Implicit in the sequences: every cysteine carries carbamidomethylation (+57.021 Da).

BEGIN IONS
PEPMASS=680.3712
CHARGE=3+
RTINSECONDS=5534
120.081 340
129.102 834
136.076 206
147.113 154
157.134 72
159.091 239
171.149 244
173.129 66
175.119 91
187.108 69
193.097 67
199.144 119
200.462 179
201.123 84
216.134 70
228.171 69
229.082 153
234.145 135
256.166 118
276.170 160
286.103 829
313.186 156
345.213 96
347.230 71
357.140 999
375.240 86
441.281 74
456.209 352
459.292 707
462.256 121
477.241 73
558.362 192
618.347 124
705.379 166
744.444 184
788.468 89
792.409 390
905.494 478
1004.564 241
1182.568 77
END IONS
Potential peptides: {"FKVVFDTGSSNLWVPSKK": "90%"}
PTMs: none
Error: +1.5 ppm
Share of listed intensity explained: 37%
Bond coverage: 7 of 17
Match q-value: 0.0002
Assignments:
imm F 120.081
y1-H2O 129.102
y1 147.113
imm W 159.091
b2 276.170
int PSK 313.186
y3-NH3 345.213
b3 375.240
y4-H2O 441.281
y4 459.292
y5 558.362
y6 744.444
b11 1182.568

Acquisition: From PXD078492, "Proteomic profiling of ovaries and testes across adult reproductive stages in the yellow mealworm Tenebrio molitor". This sample is of Tenebrio molitor origin. Digestion was done with trypsin. Mass spectrometer Q Exactive HF, fragmentation HCD.